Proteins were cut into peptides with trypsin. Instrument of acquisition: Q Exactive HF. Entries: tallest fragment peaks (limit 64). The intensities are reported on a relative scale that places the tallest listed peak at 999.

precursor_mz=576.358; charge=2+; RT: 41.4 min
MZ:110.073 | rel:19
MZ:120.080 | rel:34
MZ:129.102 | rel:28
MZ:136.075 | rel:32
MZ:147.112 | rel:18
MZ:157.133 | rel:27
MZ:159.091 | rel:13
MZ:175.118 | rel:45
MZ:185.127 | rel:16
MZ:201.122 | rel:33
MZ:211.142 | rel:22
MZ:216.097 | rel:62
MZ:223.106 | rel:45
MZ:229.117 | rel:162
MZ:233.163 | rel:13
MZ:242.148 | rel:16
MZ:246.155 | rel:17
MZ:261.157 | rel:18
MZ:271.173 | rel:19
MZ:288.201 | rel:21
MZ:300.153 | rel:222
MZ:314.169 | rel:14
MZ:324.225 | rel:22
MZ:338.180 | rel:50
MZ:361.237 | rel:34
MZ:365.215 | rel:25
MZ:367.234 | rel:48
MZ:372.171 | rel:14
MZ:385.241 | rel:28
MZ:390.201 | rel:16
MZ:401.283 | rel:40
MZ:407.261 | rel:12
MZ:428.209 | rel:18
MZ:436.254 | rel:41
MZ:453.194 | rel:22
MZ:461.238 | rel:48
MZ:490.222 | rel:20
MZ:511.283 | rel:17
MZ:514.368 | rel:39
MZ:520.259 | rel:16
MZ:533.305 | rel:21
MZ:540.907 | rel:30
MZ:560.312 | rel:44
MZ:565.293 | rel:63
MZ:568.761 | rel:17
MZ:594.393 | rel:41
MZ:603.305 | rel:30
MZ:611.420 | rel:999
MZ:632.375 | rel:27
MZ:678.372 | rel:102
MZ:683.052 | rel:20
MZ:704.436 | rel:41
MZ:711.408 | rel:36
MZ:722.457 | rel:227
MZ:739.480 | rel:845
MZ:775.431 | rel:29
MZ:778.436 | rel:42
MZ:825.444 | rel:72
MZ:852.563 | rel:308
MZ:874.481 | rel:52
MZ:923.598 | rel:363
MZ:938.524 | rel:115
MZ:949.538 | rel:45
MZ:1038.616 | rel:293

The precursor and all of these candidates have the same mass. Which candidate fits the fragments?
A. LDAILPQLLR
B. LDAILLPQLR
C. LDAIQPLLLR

C
Matched b and y ions by option: 9 for A, 8 for B and 11 for C.

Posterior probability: 0.99
Fragment assignments: 175.118 (y1), 288.201 (y2), 401.283 (y3), 514.368 (y4), 611.420 (y5), 739.480 (y6), 852.563 (y7), 923.598 (y8), 1038.616 (y9), 229.117 (b2), 300.153 (b3), 271.173 (y2-17), 594.393 (y5-17), 722.457 (y6-17), 201.122 (a2), 157.133 (internal AI-28), 185.127 (internal AI), 211.142 (internal PL), 242.148 (internal IQ), 324.225 (internal PLL), 428.209 (internal DAIQ)
Further peaks fit a co-eluting peptide: SQLFIEAFAK [z=2] - 147.112 (y1), 216.097 (b2), 365.215 (y3), 436.254 (y4), 565.293 (y5), 825.444 (y7), 938.524 (y8)